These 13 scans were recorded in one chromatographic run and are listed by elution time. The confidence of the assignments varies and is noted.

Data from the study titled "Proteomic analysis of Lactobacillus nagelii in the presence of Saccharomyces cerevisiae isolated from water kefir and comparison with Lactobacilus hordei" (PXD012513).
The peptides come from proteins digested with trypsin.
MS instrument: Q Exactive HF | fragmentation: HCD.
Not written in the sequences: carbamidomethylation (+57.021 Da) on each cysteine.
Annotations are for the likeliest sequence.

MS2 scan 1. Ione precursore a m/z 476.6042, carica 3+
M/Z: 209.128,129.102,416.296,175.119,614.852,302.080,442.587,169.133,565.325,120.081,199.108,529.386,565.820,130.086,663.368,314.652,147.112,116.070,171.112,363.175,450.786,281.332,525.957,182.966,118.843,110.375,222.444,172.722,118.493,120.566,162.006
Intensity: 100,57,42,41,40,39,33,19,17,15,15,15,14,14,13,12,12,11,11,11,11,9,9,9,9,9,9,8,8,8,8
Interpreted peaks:
y1 +R	175.119
y3 +IK	416.296
y4 +I	529.386
y7^2+ +KNE	450.786
y9^2+ +ND	565.325
y10^2+ +V	614.852
y11^2+ +P	663.368
y11^3+	442.587
b2 +TP	199.108
a2	171.112
Rank 1: TPVNDKNEIIKR via the M+1 peak
Confidence in the match: confident, 99%
Formula: C61H107N19O20
Calculated monoisotopic mass: 1425.7940 Da
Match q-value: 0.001
Stretches of unproven order: N4-D5, K6-E8, I10-K11

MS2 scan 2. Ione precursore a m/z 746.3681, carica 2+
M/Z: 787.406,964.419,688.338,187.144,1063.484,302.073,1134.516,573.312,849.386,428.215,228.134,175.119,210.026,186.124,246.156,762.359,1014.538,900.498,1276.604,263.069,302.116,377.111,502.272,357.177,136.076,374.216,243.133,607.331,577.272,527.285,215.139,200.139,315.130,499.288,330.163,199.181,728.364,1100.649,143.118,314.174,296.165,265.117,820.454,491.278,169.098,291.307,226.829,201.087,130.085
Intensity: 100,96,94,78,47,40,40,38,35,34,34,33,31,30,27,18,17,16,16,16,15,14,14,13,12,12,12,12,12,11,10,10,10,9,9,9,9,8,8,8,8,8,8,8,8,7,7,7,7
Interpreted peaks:
y1 +R	175.119
y2 +A	246.156
y3 +Q	374.216
y4 +Q	502.272
y5 +A	573.312
y6 +D	688.338
y7 +V	787.406
y8 +L	900.498
y9 +N	1014.538
y11 +DM[Oxidation]	1276.604
b2 +TI	215.139
b3 +D	330.163
a2	187.144
int NL-28	200.139
int NL	228.134
int DM[Oxidation]	263.069
int DAQ	315.130
int DM[Oxidation]N	377.111
Rank 1: TIDM[Oxidation]NLVDAQQAR via the M+1 peak
Confidence in the match: confident, 99%
Formula: C60H103N19O23S
Calculated monoisotopic mass: 1489.7195 Da
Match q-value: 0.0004
Stretches of unproven order: T1-I2

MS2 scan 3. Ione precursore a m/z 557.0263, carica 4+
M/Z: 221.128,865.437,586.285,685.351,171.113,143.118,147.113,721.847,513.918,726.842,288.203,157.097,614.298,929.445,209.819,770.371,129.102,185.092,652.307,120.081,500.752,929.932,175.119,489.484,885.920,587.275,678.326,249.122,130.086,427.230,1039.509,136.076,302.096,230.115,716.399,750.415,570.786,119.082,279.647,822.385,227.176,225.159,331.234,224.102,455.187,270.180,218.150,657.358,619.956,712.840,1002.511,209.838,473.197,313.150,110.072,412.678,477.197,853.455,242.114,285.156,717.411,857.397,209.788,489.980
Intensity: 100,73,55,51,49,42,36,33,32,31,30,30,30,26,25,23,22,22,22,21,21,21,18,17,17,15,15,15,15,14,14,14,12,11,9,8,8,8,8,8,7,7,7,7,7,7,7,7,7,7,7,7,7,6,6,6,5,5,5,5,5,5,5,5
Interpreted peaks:
y1 +K	147.113
y9	1002.511
y16^2+	857.397
y17^2+ +G	885.920
y18^2+ +S	929.445
y18^3+	619.956
y19^3+ +P	652.307
y19^4+	489.484
b2 +GI	171.113
b3 +V	270.180
b21^2+	1039.509
y1-18	129.102
y1-17	130.086
y6-18	685.351
a2	143.118
int PSG-18	224.102
int PSG	242.114
int PSGA	313.150
immonium H	110.072
Rank 1: GIVPSGASTGEHEAVELRDGDK via the M+1 peak
Confidence in the match: fairly confident, 90%
Formula: C92H150N28O36
Calculated monoisotopic mass: 2223.0768 Da
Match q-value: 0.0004
Stretches of unproven order: G1-I2, A7-E13, A14-D21

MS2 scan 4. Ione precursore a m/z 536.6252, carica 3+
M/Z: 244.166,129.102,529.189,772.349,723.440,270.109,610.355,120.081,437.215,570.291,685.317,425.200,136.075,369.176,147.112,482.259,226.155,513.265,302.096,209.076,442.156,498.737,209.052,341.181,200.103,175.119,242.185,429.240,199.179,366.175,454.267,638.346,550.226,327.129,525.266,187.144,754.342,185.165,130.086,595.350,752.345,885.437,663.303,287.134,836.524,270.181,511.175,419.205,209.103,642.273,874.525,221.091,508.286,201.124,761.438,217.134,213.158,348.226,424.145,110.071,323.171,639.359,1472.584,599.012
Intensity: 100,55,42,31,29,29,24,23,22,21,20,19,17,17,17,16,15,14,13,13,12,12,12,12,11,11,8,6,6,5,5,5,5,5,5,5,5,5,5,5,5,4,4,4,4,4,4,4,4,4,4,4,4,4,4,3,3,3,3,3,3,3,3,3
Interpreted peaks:
y1 +K	147.112
y2 +P	244.166
y5 +PGD	513.265
y6 +G	570.291
y7 +N[Deamidated]	685.317
y8 +S	772.349
y9 +L	885.437
b2 +LK	242.185
b4 +PD	454.267
b6 +GV	610.355
b7 +L	723.440
b8 +L	836.524
y1-18	129.102
y1-17	130.086
y2-18	226.155
y3-18	341.181
y8-18	754.342
int PDG	270.109
int GVL	270.181
int N[Deamidated]GPG	327.129
int PDGV	369.176
int PDGVL	482.259
Rank 1: LKPDGVLLSN[Deamidated]GPGDPK
Confidence in the match: confident, 99%
Formula: C71H118N18O24
Calculated monoisotopic mass: 1606.8566 Da
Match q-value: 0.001
Stretches of unproven order: L1-K2, P3-D4, G5-V6, P12-D14

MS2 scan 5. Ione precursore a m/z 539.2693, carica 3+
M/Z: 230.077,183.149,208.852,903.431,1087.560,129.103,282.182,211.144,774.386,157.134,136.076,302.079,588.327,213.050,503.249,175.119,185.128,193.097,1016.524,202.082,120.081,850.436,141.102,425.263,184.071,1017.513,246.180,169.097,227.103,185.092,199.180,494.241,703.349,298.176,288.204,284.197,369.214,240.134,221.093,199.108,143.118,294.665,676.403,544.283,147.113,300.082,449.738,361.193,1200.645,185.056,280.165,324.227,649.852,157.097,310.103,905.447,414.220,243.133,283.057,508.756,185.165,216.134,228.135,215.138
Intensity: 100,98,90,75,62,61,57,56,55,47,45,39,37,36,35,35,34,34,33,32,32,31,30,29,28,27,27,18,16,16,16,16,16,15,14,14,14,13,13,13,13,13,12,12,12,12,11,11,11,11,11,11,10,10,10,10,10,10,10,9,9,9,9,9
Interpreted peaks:
y1 +R	175.119
y2 +L	288.204
y3 +H	425.263
y4 +Y	588.327
y4^2+	294.665
y5 +D	703.349
y6 +A	774.386
y7 +E	903.431
y8 +L	1016.524
y8^2+	508.756
y9 +A	1087.560
y9^2+	544.283
y10 +I	1200.645
b2 +ND	230.077
b2-17	213.050
b3-17	300.082
a2	202.082
int SPI-18	280.165
int PIA	282.182
int SPI	298.176
int SPIA	369.214
immonium Y	136.076
Rank 1: NDSPIALEADYHLR via the M+2 peak
Confidence in the match: confident, 99%
Formula: C70H108N20O24
Calculated monoisotopic mass: 1612.7845 Da
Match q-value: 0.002
Stretches of unproven order: N1-D2, S3-P4

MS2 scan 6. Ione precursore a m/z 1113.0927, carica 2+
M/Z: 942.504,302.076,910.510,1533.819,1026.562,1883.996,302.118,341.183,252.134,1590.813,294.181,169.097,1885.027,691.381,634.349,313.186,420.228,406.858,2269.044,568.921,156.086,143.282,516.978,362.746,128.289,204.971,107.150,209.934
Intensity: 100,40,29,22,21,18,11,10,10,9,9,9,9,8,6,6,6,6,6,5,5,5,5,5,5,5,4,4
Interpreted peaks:
y15	1533.819
y16 +G	1590.813
y19 +PPV	1883.996
y19^2+	942.504
y21^2+ +PA	1026.562
b4	341.183
b7 +PPV	634.349
b8 +G	691.381
y19-64^2+	910.510
b3-18	252.134
b5-18	420.228
a4	313.186
int PA	169.097
int PPV	294.181
Rank 1: ATPAPPVGPALGQAGINIM[Oxidation]GFTK via the M+1 peak
Confidence in the match: tentative, 60%

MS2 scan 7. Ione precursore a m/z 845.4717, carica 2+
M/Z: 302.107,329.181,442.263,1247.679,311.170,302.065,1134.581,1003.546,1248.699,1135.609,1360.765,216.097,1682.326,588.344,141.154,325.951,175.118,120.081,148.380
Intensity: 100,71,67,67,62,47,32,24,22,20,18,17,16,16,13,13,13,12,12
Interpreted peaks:
y1 +R	175.118
y6	588.344
y10	1003.546
y11 +M	1134.581
y12 +I	1247.679
y13 +I	1360.765
b2 +NT	216.097
b3 +I	329.181
b4 +I	442.263
b3-18	311.170
Rank 1: NTIIIMTSNLGATALR via the M+1 peak
Confidence in the match: fairly confident, 90%
Formula: C72H129N21O23S
Calculated monoisotopic mass: 1687.9291 Da
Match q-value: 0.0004
Stretches of unproven order: N1-T2, T7-L10, G11-L15

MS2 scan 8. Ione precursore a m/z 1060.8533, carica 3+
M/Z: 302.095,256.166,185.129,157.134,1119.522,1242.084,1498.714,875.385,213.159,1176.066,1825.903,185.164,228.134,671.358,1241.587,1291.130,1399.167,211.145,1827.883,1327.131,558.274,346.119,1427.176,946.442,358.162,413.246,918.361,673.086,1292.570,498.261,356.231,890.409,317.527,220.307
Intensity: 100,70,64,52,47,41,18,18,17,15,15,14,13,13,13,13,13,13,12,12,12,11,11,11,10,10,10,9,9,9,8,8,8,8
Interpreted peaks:
y21^2+	1119.522
y22^2+ +L	1176.066
y23^2+ +M	1241.587
y24^2+ +V	1291.130
y28^2+	1427.176
b2 +AL	185.129
b3 +A	256.166
a2	157.134
y23^2+ isotope	1242.084
Rank 1: ALAAGGSAVMLGSMLAGTDEAPGETEIYQGRR via the M+1 peak
Confidence in the match: tentative, 60%

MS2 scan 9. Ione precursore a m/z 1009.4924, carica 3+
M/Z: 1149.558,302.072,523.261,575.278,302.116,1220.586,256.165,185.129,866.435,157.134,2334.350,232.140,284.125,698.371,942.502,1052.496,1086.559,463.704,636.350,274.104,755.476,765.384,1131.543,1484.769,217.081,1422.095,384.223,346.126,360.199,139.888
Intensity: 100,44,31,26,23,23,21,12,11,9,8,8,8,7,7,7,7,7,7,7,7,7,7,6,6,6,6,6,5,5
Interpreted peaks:
y2 +GR	232.140
y3 +Q	360.199
y4 +Y	523.261
y5 +I	636.350
y6 +E	765.384
y7 +T	866.435
y9 +GE	1052.496
y10 +P	1149.558
y10^2+	575.278
y11 +A	1220.586
b2 +AL	185.129
b3 +A	256.165
b5 +AG	384.223
b11	942.502
b13 +GS	1086.559
y10-18	1131.543
a2	157.134
int TD	217.081
int GTD	274.104
int PGE	284.125
int TDE	346.126
Rank 1: ALAAGGSAVMLGSMLAGTDEAPGETEIYQGR via the M+3 peak
Confidence in the match: confident, 99%
Formula: C127H207N35O46S2
Calculated monoisotopic mass: 3022.4376 Da
Stretches of unproven order: A1-L2, A4-G5, G6-L11, G12-S13, M14-E20, G23-E24, G30-R31

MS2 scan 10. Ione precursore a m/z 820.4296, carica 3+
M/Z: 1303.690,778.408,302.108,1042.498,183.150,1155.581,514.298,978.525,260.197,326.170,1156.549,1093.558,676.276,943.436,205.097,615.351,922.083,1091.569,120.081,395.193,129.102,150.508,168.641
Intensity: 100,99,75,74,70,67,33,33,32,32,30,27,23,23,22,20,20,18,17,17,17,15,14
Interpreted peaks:
y4	514.298
y5 +T	615.351
y6 +Y	778.408
y8 +SI	978.525
y9 +D	1093.558
y11 +PI	1303.690
b6	676.276
b9 +PIG	943.436
b10 +V	1042.498
b11 +L	1155.581
int PID	326.170
Rank 1: ARADDM[Oxidation]PIGVLPIDSIYTPIER via the M+1 peak
Confidence in the match: fairly confident, 90%
Formula: C108H176N28O35S
Calculated monoisotopic mass: 2457.2574 Da
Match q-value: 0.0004
Stretches of unproven order: A1-M6, P7-G9, P12-I13, S15-I16, P19-R22

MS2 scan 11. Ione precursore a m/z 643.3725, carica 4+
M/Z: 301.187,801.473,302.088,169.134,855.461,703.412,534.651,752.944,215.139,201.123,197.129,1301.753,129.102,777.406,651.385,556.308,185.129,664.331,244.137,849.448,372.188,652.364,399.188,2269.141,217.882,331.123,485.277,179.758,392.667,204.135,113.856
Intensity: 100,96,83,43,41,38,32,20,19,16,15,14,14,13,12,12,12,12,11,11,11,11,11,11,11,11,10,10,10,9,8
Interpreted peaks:
y2 +GK	204.135
y3 +P	301.187
y13^2+	703.412
y14^2+ +V	752.944
y15^2+ +P	801.473
y15^3+	534.651
b4	372.188
b5 +L	485.277
b6 +A	556.308
b9 +LAD	855.461
b7-18	651.385
b7-17	652.364
a2	129.102
int PV-28	169.134
int LA	185.129
int PV	197.129
int TV	201.123
int TL	215.139
Rank 1: VGNTLALADIPVGTVIHNIELKPGK via the M+1 peak
Confidence in the match: fairly confident, 90%
Formula: C116H197N31O34
Calculated monoisotopic mass: 2568.4639 Da
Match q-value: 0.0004
Stretches of unproven order: V1-T4, L7-D9, G13-K22, G24-K25

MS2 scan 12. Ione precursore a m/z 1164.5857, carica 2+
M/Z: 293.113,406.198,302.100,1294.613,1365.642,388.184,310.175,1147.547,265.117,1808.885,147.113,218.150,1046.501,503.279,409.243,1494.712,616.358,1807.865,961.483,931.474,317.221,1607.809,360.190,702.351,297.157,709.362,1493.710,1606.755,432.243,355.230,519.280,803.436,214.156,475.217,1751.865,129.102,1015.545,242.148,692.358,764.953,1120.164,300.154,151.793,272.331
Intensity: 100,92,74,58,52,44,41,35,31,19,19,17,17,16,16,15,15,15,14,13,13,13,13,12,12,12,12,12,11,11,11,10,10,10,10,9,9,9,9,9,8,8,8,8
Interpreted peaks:
y1 +K	147.113
y2 +A	218.150
y3 +V	317.221
y4 +D	432.243
y5 +A	503.279
y6 +L	616.358
y9 +EGE	931.474
y10 +D	1046.501
y11 +T	1147.547
y12 +F	1294.613
y13 +A	1365.642
y14 +Q	1493.710
y18	1807.865
b2 +EY	293.113
b3 +L	406.198
b4 +L	519.280
y1-18	129.102
b3-18	388.184
b7-18	702.351
a2	265.117
int LQ-28	214.156
int LQ	242.148
int GEL	300.154
int DEG	302.100
y14 isotope	1494.712
Rank 1: EYLLGGSLQAFTDEGELADVAK via the M+2 peak
Confidence in the match: confident, 99%
Formula: C103H160N24O37
Calculated monoisotopic mass: 2325.1376 Da
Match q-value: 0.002
Stretches of unproven order: E1-Y2, G5-L8, E14-E16

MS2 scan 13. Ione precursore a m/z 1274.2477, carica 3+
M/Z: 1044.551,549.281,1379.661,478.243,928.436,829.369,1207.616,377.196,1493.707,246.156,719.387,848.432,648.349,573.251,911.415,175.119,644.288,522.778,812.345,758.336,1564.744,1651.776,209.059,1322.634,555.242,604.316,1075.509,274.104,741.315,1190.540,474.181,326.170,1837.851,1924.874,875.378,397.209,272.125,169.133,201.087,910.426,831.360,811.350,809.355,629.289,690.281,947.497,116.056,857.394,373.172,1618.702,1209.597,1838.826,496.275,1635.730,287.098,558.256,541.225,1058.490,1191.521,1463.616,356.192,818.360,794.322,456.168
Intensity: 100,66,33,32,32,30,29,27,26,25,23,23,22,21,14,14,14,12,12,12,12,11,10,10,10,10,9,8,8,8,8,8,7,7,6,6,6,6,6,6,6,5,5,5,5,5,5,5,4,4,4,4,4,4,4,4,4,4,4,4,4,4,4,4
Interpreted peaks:
y1 +R	175.119
y2 +A	246.156
y3 +M	377.196
y4 +T	478.243
y5 +A	549.281
y6 +V	648.349
y7 +A	719.387
y8 +E	848.432
y9 +V	947.497
y10 +P	1044.551
y10^2+	522.778
y11 +Y	1207.616
y11^2+	604.316
y12 +D	1322.634
y13 +G	1379.661
y14 +N	1493.707
y15 +A	1564.744
y16 +S	1651.776
y18 +GE	1837.851
y19 +S	1924.874
b2 +AE	201.087
b3 +A	272.125
b5 +SD	474.181
b6 +V	573.251
b7 +A	644.288
b8 +N	758.336
b9 +A	829.369
b10 +V	928.436
b11 +F	1075.509
b12 +D	1190.540
b15 +GTD	1463.616
b17 +AT	1635.730
b5-18	456.168
b6-18	555.242
b9-18	811.350
b9-17	812.345
b10-18	910.426
b10-17	911.415
b11-17	1058.490
b17-17	1618.702
int ASD	274.104
int NGD	287.098
int PVE	326.170
int VANA	356.192
int ASDV	373.172
int PVEA	397.209
int PVEAV	496.275
Rank 1: AEASDVANAVFDGTDATM[Oxidation]LSGESANGDYPVEAVATMAR via the M+1 peak
Confidence in the match: fairly confident, 90%
Formula: C158H247N43O63S2
Calculated monoisotopic mass: 3818.6887 Da
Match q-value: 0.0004
Stretches of unproven order: A1-E2, S4-D5, G13-D15, A16-T17, M18-L19, G21-E22